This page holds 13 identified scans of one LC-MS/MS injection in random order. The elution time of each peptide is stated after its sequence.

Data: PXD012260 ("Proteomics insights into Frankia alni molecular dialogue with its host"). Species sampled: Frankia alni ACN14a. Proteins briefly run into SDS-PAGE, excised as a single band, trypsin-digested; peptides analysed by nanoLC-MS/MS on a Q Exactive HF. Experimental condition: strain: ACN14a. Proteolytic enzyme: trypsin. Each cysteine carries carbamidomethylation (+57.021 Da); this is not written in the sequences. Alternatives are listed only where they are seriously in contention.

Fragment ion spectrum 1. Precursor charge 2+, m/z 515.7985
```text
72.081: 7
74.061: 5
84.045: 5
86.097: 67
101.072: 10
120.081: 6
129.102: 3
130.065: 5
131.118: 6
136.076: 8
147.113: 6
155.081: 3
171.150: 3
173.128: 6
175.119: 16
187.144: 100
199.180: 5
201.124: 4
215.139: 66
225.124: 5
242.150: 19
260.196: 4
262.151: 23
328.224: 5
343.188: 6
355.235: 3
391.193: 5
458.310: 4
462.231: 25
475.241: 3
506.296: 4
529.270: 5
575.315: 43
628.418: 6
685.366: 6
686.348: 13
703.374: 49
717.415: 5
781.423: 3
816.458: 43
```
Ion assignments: {"175.119": "y1", "262.151": "y2", "391.193": "y3", "462.231": "y4", "575.315": "y5", "703.374": "y6", "816.458": "y7", "215.139": "b2", "328.224": "b3", "685.366": "y6-18", "686.348": "y6-17", "343.188": "y6-18(2+)", "74.061": "a1", "187.144": "a2", "242.150": "int(IQ)", "355.235": "int(LIQ)", "84.045": "imm E-18", "86.097": "imm L/I", "101.072": "imm Q"}
Proposed peptides:
  TLIQLAESR, 0.99
tR = 41.8 min

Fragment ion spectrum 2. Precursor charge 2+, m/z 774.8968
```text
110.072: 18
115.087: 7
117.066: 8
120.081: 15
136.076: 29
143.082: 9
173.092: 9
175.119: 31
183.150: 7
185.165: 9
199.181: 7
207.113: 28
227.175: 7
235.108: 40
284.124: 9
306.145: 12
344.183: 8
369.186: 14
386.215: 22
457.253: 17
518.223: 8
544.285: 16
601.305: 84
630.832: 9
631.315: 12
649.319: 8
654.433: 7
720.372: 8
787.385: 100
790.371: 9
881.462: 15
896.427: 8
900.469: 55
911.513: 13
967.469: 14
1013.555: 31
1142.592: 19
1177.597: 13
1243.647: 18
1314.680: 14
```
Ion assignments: {"175.119": "y1", "386.215": "y3", "457.253": "y4", "544.285": "y5", "601.305": "y6", "787.385": "y7", "900.469": "y8", "1013.555": "y9", "1142.592": "y10", "1243.647": "y11", "1314.680": "y12", "235.108": "b2", "306.145": "b3", "649.319": "b6", "369.186": "y3-17", "518.223": "b5-18", "631.315": "b6-18", "207.113": "a2", "115.087": "int(AA-28)", "143.082": "int(AA)", "173.092": "int(AT)", "199.181": "int(LL-28)", "227.175": "int(LL)", "344.183": "int(TEL)", "136.076": "imm Y"}
Proposed peptides:
  YAATELLWGSAPNR, 0.99
tR = 52.7 min

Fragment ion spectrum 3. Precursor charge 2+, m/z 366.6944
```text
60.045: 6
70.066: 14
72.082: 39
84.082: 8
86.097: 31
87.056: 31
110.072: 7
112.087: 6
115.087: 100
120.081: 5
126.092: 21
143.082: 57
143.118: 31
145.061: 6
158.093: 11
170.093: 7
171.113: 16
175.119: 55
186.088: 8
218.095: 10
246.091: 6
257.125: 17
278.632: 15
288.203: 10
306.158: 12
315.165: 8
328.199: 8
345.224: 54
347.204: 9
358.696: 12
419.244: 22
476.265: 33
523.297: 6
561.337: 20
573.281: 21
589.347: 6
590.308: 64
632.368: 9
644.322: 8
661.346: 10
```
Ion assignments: {"175.119": "y1", "288.203": "y2", "345.224": "y3", "476.265": "y4", "590.308": "y5", "661.346": "y6", "143.082": "b2", "257.125": "b3", "158.093": "y1-17", "328.199": "y3-17", "573.281": "y5-17", "644.322": "y6-17", "115.087": "a2", "143.118": "int(GI-28)", "171.113": "int(GI)", "186.088": "int(AN)", "218.095": "int(NM-28)", "246.091": "int(NM)", "86.097": "imm L/I", "87.056": "imm N", "112.087": "imm R-17"}
Proposed peptides:
  AANMGIR, 0.99
tR = 16.7 min

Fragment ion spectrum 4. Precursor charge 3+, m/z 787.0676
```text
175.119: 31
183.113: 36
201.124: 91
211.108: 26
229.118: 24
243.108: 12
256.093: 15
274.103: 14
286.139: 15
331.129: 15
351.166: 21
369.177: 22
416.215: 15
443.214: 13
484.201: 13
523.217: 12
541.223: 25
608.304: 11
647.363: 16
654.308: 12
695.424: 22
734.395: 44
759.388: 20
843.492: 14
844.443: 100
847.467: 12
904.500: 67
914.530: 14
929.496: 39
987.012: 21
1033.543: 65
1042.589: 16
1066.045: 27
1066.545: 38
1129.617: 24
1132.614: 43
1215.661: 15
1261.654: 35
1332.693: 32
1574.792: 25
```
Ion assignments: {"175.119": "y1", "647.363": "y5", "734.395": "y6", "904.500": "y8", "1033.543": "y9", "1132.614": "y10", "1261.654": "y11", "1332.693": "y12", "759.388": "y14(2+)", "1574.792": "y15", "844.443": "y16(2+)", "929.496": "y18(2+)", "987.012": "y19(2+)", "1066.045": "y21(2+)", "229.118": "b2", "286.139": "b3", "211.108": "b2-18", "369.177": "b4-18", "484.201": "b5-18", "541.223": "b6-18", "654.308": "b7-18", "201.124": "a2", "243.108": "int(GGQ)", "256.093": "int(GTD-18)", "274.103": "int(GTD)", "1066.545": "y21(2+) 13C"}
Proposed peptides:
  EVGTDGILGGQAEVEGLSGTWKR, 0.99
tR = 51.8 min

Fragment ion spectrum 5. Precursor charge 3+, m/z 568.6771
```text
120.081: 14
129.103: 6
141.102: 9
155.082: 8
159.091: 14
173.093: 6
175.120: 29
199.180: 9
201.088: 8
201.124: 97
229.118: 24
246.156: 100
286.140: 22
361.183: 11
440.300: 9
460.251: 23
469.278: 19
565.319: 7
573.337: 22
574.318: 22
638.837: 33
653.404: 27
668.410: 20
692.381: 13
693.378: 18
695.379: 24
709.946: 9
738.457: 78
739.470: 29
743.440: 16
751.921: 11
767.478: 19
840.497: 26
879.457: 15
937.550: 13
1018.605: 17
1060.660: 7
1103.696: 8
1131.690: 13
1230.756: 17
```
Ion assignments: {"175.120": "y1", "246.156": "y2", "361.183": "y3", "460.251": "y4", "573.337": "y5", "743.440": "y7", "840.497": "y8", "937.550": "y9", "469.278": "y9(2+)", "653.404": "y12(2+)", "709.946": "y13(2+)", "738.457": "y14(2+)", "229.118": "b2", "286.140": "b3", "668.410": "b6", "767.478": "b7", "1018.605": "b10", "1131.690": "b11", "201.124": "a2", "1103.696": "a11", "155.082": "int(PG)", "440.300": "int(GLLR)"}
Proposed peptides:
  DLGLLRVPPGLIVDAR, 0.99
tR = 57.0 min

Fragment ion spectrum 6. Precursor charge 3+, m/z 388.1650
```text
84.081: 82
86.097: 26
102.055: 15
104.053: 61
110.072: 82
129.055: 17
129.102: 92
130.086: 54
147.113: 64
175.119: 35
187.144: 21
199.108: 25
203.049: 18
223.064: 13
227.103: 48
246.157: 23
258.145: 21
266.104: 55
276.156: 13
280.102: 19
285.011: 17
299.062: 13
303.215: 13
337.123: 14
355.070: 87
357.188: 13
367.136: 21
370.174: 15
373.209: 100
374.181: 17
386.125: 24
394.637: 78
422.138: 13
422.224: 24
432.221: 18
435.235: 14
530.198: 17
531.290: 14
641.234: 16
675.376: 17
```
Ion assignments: {"147.113": "y1", "276.156": "y2", "373.209": "y3", "370.174": "y6(2+)", "129.102": "y1-18", "130.086": "y1-17", "258.145": "y2-18", "367.136": "int(HND)", "530.198": "int(YHND)", "84.081": "imm K-17", "102.055": "imm E", "104.053": "imm M", "110.072": "imm H"}
Proposed peptides:
  MEYHNDPEK, 0.99
tR = 9.4 min

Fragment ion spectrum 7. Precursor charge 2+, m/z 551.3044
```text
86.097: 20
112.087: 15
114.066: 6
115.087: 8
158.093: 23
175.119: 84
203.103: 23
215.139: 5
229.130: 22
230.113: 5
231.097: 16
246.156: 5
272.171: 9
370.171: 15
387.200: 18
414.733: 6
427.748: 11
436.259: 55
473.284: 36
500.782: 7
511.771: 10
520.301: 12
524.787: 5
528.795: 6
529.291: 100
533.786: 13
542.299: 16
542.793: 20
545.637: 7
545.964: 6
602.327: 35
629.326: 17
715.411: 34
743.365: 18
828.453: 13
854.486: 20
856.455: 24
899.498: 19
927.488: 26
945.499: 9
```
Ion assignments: {"175.119": "y1", "246.156": "y2", "473.284": "y5", "602.327": "y6", "715.411": "y7", "436.259": "y8(2+)", "500.782": "y9(2+)", "231.097": "b2", "387.200": "b3", "629.326": "b5", "743.365": "b7", "856.455": "b8", "927.488": "b9", "158.093": "y1-17", "229.130": "y2-17", "854.486": "y8-17", "427.748": "y8-17(2+)", "370.171": "b3-17", "203.103": "a2", "828.453": "a8", "899.498": "a9", "542.299": "p-18(2+)", "542.793": "p-17(2+)", "86.097": "imm L/I", "112.087": "imm R-17"}
Proposed peptides:
  TERIEGGIAR, 0.99
tR = 15.9 min

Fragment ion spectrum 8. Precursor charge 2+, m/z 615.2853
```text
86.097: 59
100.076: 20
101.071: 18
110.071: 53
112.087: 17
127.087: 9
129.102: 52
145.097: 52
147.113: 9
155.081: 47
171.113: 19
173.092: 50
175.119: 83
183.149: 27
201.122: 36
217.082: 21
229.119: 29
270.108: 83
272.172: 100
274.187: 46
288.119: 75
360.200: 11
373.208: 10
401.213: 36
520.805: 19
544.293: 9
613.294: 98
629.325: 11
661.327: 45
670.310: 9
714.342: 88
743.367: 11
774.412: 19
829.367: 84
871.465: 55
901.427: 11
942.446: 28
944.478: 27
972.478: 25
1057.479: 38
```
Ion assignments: {"175.119": "y1", "272.172": "y2", "401.213": "y3", "613.294": "y5", "942.446": "y8", "1057.479": "y9", "173.092": "b2", "288.119": "b3", "829.367": "b8", "155.081": "b2-18", "270.108": "b3-18", "145.097": "a2", "201.122": "int(DL-28)", "217.082": "int(TD)", "229.119": "int(DL)", "86.097": "imm L/I", "112.087": "imm R-17"}
Proposed peptides:
  ATDLDTPDEPR, 0.99
tR = 24.0 min

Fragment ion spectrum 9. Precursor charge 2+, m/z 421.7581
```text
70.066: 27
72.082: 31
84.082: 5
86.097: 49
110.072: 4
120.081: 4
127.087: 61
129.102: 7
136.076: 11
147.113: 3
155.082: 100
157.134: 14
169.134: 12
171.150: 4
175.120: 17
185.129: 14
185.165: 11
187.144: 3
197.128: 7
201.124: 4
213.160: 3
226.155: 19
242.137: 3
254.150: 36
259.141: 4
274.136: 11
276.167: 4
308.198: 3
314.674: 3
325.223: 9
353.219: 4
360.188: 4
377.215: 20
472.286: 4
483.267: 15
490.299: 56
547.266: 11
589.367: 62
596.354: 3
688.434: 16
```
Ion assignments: {"175.120": "y1", "276.167": "y2", "377.215": "y3", "490.299": "y4", "589.367": "y5", "688.434": "y6", "155.082": "b2", "254.150": "b3", "353.219": "b4", "259.141": "y2-17", "360.188": "y3-17", "472.286": "y4-18", "127.087": "a2", "226.155": "a3", "325.223": "a4", "169.134": "int(PV-28)", "185.165": "int(VL-28)", "197.128": "int(PV)", "213.160": "int(VL)", "70.066": "imm P", "72.082": "imm V", "86.097": "imm L/I"}
Proposed peptides:
  GPVVLTTR, 0.99
tR = 26.1 min

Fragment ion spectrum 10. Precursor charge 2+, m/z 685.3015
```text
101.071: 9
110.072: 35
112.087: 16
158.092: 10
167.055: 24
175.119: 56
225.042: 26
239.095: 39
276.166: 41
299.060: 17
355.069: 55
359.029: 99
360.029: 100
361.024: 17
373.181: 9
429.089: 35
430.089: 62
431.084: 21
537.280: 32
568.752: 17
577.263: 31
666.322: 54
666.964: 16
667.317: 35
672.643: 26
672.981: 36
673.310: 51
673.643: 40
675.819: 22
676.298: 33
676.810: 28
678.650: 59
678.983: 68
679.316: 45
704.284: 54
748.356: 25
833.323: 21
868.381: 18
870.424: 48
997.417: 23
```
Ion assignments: {"175.119": "y1", "537.280": "y5", "666.322": "y6", "868.381": "y8", "997.417": "y9", "577.263": "y10(2+)", "373.181": "b3", "704.284": "b6", "833.323": "b7", "158.092": "y1-17", "568.752": "y10-17(2+)", "676.298": "p-18(2+)", "112.087": "imm R-17"}
Proposed peptides:
  SERESDEFGTGR, 0.99
tR = 14.3 min

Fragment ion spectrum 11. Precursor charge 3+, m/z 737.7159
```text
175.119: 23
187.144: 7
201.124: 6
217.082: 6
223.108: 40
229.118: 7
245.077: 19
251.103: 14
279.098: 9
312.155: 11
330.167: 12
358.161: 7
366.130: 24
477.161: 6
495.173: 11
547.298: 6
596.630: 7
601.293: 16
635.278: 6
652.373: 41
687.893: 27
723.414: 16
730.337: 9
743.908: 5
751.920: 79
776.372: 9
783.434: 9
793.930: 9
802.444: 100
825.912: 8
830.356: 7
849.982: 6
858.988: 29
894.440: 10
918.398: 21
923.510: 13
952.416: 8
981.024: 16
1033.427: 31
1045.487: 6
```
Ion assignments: {"175.119": "y1", "547.298": "y4", "652.373": "y11(2+)", "687.893": "y12(2+)", "723.414": "y13(2+)", "751.920": "y14(2+)", "802.444": "y15(2+)", "858.988": "y16(2+)", "923.510": "y17(2+)", "981.024": "y18(2+)", "251.103": "b2", "366.130": "b3", "495.173": "b4", "783.434": "y6-17", "793.930": "y15-17(2+)", "849.982": "y16-18(2+)", "477.161": "b4-18", "223.108": "a2", "217.082": "int(DE-28)", "245.077": "int(DE)", "279.098": "int(YD)", "358.161": "int(DEL)"}
Proposed peptides:
  SYDELTGAAPAVVHPRPFQR, 0.99
tR = 38.5 min

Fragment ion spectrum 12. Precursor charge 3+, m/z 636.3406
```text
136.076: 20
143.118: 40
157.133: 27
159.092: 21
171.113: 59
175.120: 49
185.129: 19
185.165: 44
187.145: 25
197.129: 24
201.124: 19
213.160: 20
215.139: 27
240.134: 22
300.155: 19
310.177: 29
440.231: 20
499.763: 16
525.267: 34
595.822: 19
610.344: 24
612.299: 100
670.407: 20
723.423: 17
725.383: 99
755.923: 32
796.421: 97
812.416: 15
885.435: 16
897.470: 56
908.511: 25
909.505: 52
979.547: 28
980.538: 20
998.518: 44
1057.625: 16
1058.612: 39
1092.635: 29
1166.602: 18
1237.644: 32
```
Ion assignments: {"310.177": "y2", "525.267": "y4", "612.299": "y5", "725.383": "y6", "796.421": "y7", "909.505": "y8", "1166.602": "y10", "1237.644": "y11", "812.416": "y14(2+)", "897.470": "y16(2+)", "171.113": "b2", "998.518": "b9", "499.763": "b9(2+)", "143.118": "a2", "157.133": "int(LA-28)", "185.129": "int(LA)", "201.124": "int(LS)", "300.155": "int(GLE)", "136.076": "imm Y"}
Proposed peptides:
  IGLEEKAEQLALSSQYK, 0.99
tR = 46.5 min

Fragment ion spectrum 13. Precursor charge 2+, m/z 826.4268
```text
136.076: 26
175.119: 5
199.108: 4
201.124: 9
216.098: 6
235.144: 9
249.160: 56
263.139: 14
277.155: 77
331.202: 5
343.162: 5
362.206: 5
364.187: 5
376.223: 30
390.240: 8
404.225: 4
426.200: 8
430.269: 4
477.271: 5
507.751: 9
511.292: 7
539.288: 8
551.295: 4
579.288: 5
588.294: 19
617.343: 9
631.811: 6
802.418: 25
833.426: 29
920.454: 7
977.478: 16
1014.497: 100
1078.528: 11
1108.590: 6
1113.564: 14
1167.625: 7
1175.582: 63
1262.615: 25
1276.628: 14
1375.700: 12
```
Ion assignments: {"175.119": "y1", "404.225": "y4", "551.295": "y5", "833.426": "y8", "920.454": "y9", "977.478": "y10", "1078.528": "y11", "1175.582": "y12", "588.294": "y12(2+)", "1262.615": "y13", "631.811": "y13(2+)", "1375.700": "y14", "277.155": "b2", "390.240": "b3", "477.271": "b4", "579.288": "y12-18(2+)", "249.160": "a2", "199.108": "int(PT)", "201.124": "int(LS)", "343.162": "int(SPTG)", "364.187": "int(YLS)", "136.076": "imm Y"}
Proposed peptides:
  LYLSPTGSPNAFATGR, 0.99
tR = 46.9 min